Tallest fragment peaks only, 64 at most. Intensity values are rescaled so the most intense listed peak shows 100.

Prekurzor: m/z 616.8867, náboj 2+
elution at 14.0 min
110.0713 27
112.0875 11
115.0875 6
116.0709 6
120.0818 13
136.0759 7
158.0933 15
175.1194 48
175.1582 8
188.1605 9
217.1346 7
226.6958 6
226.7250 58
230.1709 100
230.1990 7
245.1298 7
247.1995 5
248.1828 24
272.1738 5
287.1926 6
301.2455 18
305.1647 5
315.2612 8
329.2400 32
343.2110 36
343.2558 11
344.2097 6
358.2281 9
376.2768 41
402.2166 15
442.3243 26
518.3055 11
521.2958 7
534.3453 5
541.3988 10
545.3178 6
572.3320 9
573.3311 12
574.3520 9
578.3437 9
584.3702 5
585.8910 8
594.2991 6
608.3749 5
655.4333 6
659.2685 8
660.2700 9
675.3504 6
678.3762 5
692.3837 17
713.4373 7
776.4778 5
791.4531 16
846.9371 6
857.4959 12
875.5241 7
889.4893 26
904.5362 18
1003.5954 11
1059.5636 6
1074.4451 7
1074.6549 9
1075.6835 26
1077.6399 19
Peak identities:
230.1709: cleaved tag
301.2455: a1
329.2400: b1
376.2768: y1
442.3243: b2
541.3988: b3
578.3437: y3
608.3749: precursor-NH3++
655.4333: b4
675.3504: y4-NH3
692.3837: y4
791.4531: y5
857.4959: b6
904.5362: y6
Proposed sequence: (+229.16)-VIVNSDK(+229.16) (confidence 90%)
PTMs: a TMT 6/10/11-plex tag on the N-terminus and a TMT 6/10/11-plex tag on K7; Elemental formula: C49[13C]8H99N11[15N]2O16; Mass error: +3.8 ppm; Intensity explained: 35%; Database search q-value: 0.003; Measured neutral mass: 1231.759 Da; Order not shown by the fragments: S5-D6

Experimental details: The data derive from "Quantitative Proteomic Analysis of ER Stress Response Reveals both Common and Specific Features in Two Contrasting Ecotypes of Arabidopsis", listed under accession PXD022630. This sample is of Arabidopsis thaliana origin. Conditions of this sample: material: whole seedlings. Peptides were produced with trypsin as the protease. Peptides were fragmented with HCD and the spectra were recorded on Q Exactive.